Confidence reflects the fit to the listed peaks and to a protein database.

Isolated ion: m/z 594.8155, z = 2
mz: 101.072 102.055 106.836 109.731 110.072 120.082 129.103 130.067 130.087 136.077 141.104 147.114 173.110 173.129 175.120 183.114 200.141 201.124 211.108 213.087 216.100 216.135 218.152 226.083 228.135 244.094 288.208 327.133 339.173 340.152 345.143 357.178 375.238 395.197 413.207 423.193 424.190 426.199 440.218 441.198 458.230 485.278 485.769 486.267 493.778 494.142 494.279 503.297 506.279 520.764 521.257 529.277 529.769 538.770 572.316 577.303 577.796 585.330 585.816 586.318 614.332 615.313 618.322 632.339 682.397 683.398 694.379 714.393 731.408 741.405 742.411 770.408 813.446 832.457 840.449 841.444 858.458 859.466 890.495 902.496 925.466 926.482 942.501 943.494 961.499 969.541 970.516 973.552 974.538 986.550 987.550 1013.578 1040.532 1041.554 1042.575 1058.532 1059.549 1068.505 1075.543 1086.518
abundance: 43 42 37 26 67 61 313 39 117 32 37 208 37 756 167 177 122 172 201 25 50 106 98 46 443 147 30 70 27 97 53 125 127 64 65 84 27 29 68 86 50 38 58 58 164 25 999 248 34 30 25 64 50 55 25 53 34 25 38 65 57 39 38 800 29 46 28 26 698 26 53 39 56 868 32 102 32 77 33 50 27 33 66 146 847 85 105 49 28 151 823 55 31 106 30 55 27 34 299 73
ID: LNETVEQSLR 99%
Modified residues: none | Theoretical neutral mass: 1187.6146 Da | Bond coverage: 9 of 9 | Protein: Phosphate import ATP-binding protein PstB (DEACI_2457, A0A8S0W3K6) | Protein positions: 131-140 | Taxon: Acididesulfobacillus acetoxydans | Observed mass: 1187.616 Da | Stretches of unproven order: none
Ions assigned: Q immonium at 101.072; E immonium at 102.055; internal TV-CO at 173.129; y1+ at 175.120; internal TV-H2O at 183.114; a2+ at 200.141; internal TV at 201.124; b2-NH3+ at 211.108; internal QS at 216.100; internal NE-H2O at 226.083; b2+ at 228.135; internal NE at 244.094; y2+ at 288.208; internal NET-H2O at 327.133; b3-NH3+ at 340.152; internal NET at 345.143; b3+ at 357.178; y3+ at 375.238; b4-H2O+ at 440.218; b4-NH3+ at 441.198; b4+ at 458.230; y4-NH3+ at 486.267; y4+ at 503.297; precursor-H2O++ at 585.816; y5-H2O+ at 614.332; y5-NH3+ at 615.313; y5+ at 632.339; y6+ at 731.408; y7+ at 832.457; y8-H2O+ at 943.494; y8+ at 961.499; y9+ at 1075.543

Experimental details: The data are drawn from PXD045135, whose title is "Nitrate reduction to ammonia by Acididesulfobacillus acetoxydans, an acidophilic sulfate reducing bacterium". The sample originates from Acididesulfobacillus acetoxydans. Experimental condition: strain: DSM 29876; material: cells; medium: anoxic basal medium with glycerol and yeast extract; time: mid-exponential phase; treatment: nitrate as electron acceptor (20 mM nitrate). The proteins were cleaved with trypsin. Spectra were recorded on Orbitrap Exploris 480 using HCD fragmentation.